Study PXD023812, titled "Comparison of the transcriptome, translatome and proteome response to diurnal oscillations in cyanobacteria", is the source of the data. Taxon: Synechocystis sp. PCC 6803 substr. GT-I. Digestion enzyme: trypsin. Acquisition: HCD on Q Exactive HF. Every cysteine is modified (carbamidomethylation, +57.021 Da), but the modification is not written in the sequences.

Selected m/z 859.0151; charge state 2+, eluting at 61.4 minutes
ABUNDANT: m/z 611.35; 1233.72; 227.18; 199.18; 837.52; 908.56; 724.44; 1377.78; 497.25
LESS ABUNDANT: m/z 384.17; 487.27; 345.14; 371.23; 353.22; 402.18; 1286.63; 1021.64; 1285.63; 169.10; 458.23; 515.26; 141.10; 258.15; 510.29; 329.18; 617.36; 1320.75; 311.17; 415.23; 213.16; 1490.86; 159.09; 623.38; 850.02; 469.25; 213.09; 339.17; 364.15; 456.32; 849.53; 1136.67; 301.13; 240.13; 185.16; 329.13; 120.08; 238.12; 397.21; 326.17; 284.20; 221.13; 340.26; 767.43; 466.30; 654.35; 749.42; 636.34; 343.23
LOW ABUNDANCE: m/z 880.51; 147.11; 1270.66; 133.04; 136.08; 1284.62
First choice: ILLGSPDLALIPVGGGPK
Conf.: 99%
Modified residues: none
Monoisotopic mass: 1716.0186 Da
Precursor mass error: -1.7 ppm
Matched intensity: 63%
Source protein: Slr2005 protein (slr2005, P73222)
Residues: 161-178
Organism: Synechocystis sp.
Residues whose order the peaks leave open: P12-V13, G14-P17
Ion assignments: 147.11 is y1 | 199.18 is a2 | 213.09 is int(PD) | 227.18 is b2 | 240.13 is int(LGS-H2O) | 258.15 is int(LGS) | 284.20 is int(LLG) | 311.17 is int(PVGG) | 326.17 is int(PDL) | 340.26 is b3 | 371.23 is int(LLGS) | 397.21 is int(PDLA) | 415.23 is y5 | 466.30 is b5-H2O | 510.29 is int(PDLAL) | 611.35 is y7 | 617.36 is y13²⁺ | 623.38 is int(PDLALI) | 724.44 is y8 | 837.52 is y9 | 850.02 is parent-H2O²⁺ | 880.51 is b9 | 908.56 is y10 | 1021.64 is y11 | 1136.67 is y12 | 1233.72 is y13 | 1320.75 is y14 | 1377.78 is y15 | 1490.86 is y16